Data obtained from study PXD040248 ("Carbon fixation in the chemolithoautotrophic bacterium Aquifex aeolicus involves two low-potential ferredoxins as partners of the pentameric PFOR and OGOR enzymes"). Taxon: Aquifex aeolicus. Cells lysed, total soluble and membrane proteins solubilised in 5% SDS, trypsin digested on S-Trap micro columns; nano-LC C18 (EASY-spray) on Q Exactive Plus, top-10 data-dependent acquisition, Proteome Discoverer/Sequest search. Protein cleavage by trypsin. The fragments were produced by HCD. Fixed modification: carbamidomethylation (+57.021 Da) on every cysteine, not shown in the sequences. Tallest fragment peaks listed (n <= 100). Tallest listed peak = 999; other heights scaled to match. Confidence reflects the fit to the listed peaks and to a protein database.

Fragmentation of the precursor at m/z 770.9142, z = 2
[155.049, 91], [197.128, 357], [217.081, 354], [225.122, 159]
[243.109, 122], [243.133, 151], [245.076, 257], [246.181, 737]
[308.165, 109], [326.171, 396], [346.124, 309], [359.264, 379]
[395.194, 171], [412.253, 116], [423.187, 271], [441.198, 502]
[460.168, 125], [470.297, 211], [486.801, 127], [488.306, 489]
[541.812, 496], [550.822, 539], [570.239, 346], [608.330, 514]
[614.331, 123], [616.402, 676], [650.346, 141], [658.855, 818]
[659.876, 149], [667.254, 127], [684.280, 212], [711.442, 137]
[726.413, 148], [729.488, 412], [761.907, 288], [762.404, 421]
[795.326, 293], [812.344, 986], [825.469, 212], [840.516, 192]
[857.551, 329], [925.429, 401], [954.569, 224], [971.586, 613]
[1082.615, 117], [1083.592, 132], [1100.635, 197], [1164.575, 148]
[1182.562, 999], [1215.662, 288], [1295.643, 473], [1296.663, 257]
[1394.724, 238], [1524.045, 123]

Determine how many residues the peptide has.
It has 13 residues.

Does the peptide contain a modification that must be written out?
Affirmative: cyclisation to pyroglutamate on the N-terminus.

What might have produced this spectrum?
[Gln->pyro-Glu]-QITDENQIKELVK, 99%

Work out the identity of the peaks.
197.128 a2
217.081 internal-TD
225.122 b2
243.109 internal-NQ
243.133 internal-EL
245.076 internal-DE
246.181 y2
308.165 b3-H2O
326.171 b3
346.124 internal-TDE
359.264 y3
423.187 b4-H2O
441.198 b4
460.168 internal-TDEN
470.297 y4-H2O
488.306 y4
541.812 y9-H2O++
550.822 y9++
570.239 b5
608.330 y10++
616.402 y5
650.346 y11-NH3++
658.855 y11++
667.254 b6-NH3
684.280 b6
729.488 y6
761.907 parent-H2O++
762.404 parent-NH3++
795.326 b7-NH3
812.344 b7
840.516 y7-NH3
857.551 y7
925.429 b8
954.569 y8-NH3
971.586 y8
1082.615 y9-H2O
1083.592 y9-NH3
1100.635 y9
1182.562 b10
1215.662 y10
1295.643 b11
1394.724 b12

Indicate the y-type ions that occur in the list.
y2, y3, y4, y5, y6, y7, y8, y9, y10 and y11.

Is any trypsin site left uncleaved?
1, on the C-terminal side of K9.

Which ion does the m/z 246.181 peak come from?
m/z 246.181, ion y2, the last 2 residues (VK), charge 1+.